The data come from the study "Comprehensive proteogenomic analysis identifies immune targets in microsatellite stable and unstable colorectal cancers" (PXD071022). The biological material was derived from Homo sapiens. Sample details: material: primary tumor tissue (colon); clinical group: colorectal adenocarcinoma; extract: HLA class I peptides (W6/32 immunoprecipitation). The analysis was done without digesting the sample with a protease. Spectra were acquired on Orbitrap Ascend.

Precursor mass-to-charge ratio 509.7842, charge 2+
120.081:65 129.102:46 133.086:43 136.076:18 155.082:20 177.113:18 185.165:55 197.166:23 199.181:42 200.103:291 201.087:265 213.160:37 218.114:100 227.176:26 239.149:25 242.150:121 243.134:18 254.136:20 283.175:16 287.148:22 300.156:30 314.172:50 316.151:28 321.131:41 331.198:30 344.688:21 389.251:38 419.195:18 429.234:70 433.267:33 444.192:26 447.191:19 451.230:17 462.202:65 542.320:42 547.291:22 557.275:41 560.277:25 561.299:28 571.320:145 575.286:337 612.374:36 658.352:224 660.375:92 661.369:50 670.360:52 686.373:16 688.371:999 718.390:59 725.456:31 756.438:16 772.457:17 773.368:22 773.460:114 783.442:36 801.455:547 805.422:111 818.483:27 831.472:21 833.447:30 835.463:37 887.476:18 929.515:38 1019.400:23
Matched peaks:
- internal-IL-CO, 199.181
- y2-H2O, 200.103
- y2-NH3, 201.087
- y2, 218.114
- internal-IL, 227.176
- internal-LQ, 242.150
- y3-NH3, 314.172
- internal-SDI, 316.151
- y3, 331.198
- b6^2, 344.688
- internal-SDIL, 429.234
- b4-H2O, 444.192
- internal-MSDI, 447.191
- b4, 462.202
- a5, 547.291
- b5-H2O, 557.275
- b5, 575.286
- a6, 660.375
- b6-H2O, 670.360
- b6, 688.371
- a7, 773.460
- b7-H2O, 783.442
- b7, 801.455
- b8, 929.515
ID: KMSDILLQA [very high, 98%]
PTMs: none
Chemical formula: C44H79N11O14S
Monoisotopic mass: 1017.5529 Da
Mass error: +1.0 ppm
Matched intensity: 68%
Taxon: Homo sapiens
Precursor neutral mass: 1017.554 Da
Order not fixed by the main ion series: K1-D4